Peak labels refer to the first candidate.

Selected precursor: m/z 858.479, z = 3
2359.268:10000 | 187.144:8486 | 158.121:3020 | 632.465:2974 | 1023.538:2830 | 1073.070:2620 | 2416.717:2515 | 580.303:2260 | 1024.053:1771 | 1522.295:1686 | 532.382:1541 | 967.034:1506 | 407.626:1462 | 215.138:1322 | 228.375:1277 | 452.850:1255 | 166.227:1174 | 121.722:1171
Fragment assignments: y(23) = 2359.268 | a(2) = 187.144 | y(20)(2+) = 1023.538 | y(21)(2+) = 1073.070 | b(2) = 215.138
Possible sequences:
1. TLTIVDTGIGMTKADLINNLGTIAK	0.30
2. TLTLVDTGIGMTKADLINNLGTIAK	0.30
3. none of these	0.40
Measured neutral mass: 2572.415 Da

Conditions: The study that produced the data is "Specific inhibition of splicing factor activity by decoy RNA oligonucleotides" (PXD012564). Species: Homo sapiens. Experimental condition: strain: HEK293; material: nuclear extract; extract: biotinylated RNA oligonucleotide pull-down. The digest was prepared with trypsin. Acquisition was done on Q Exactive. Multiply charged fragments may be listed at their singly charged m/z, since the data were charge-deconvoluted.